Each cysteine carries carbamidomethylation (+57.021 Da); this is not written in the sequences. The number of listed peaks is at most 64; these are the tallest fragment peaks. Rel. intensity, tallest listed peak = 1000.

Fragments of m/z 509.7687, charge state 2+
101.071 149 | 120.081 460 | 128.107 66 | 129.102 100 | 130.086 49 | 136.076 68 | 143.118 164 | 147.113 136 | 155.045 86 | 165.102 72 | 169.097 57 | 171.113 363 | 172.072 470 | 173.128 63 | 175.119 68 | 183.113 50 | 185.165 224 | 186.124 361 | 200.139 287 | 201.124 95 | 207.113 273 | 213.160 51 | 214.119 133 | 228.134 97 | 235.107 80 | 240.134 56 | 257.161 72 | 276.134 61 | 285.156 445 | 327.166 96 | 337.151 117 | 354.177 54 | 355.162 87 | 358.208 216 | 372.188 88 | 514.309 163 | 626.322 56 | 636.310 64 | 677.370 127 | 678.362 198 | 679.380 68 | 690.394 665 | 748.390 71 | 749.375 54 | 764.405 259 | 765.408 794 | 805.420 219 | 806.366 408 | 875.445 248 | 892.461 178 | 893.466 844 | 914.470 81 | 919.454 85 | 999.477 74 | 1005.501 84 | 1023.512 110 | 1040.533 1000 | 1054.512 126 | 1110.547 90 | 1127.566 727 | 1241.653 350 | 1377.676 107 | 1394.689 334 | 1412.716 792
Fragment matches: y1 = 175.119, y6 = 690.394, y7 = 805.420, b2 = 214.119, a2 = 186.124, immonium F = 120.081
Proposed peptide: NVDPALFSR
Confidence in the match: 90%
Other possibilities: none found
Explained intensity: 14%
Backbone bonds with an ion: 3 of 8
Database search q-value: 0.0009
Measured neutral mass: 1017.523 Da
Residues whose order the peaks leave open: N1-V2, P4-S8

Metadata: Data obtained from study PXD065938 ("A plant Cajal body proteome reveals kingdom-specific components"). The sample was prepared from Nicotiana benthamiana. Formaldehyde-fixed leaves; FANS then FAPS of CoilinA-GFP particles, ultracentrifugation; or TurboID biotin labelling with streptavidin enrichment. SDS-PAGE in-gel digestion, C18 StageTips; nanoLC-MS/MS on Exploris 480 (top20 HCD) or Q Exactive HF (top7). The sample: material: leaf nuclear fractions and isolated Cajal bodies; extract: fluorescence-activated sorted nuclei and particles, crosslink reversed; method: label-free, Orbitrap Exploris 480, top20 HCD; pooled peak list. Proteolysis: trypsin. Processing: isotope clusters collapsed and converted to charge 1; other peaks left as measured.